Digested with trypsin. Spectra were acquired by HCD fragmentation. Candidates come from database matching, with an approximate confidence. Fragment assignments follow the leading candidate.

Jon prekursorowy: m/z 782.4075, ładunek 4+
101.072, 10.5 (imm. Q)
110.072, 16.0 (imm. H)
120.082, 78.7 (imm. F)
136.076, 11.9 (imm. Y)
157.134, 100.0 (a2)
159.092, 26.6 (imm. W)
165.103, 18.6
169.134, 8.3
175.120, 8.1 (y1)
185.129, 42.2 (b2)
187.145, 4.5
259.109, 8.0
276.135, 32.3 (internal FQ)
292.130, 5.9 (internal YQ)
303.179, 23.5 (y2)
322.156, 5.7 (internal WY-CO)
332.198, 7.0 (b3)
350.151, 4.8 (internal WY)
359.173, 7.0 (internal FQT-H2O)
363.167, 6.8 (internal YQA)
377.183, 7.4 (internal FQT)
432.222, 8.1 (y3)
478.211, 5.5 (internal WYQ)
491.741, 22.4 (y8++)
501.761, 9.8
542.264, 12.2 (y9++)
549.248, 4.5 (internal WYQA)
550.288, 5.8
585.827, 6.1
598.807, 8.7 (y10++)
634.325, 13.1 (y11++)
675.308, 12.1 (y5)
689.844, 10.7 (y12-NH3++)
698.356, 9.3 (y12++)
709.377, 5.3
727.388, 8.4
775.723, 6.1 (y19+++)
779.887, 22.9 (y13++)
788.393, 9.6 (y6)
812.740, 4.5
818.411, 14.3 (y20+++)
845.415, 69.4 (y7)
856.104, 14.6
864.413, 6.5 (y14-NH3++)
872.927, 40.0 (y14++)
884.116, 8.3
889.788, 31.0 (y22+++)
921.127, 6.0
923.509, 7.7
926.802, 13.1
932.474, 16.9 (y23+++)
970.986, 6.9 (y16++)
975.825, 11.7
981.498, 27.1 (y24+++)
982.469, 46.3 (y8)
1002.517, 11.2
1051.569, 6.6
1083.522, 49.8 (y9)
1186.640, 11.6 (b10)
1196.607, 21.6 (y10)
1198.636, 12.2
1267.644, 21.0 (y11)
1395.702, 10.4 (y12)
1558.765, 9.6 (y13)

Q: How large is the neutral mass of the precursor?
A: From (m/z − 1.00728) × 4 we get 3125.601 Da.

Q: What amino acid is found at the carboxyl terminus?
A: Arginine, symbol R.

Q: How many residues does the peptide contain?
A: The peptide is 26 residues long.

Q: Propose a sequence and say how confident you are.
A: AIFQTIQNRNPVWYQALTHGLNEEQR
Match probability: 99%

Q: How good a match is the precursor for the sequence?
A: The m/z should be 782.4022 in theory, so the error is +6.8 ppm.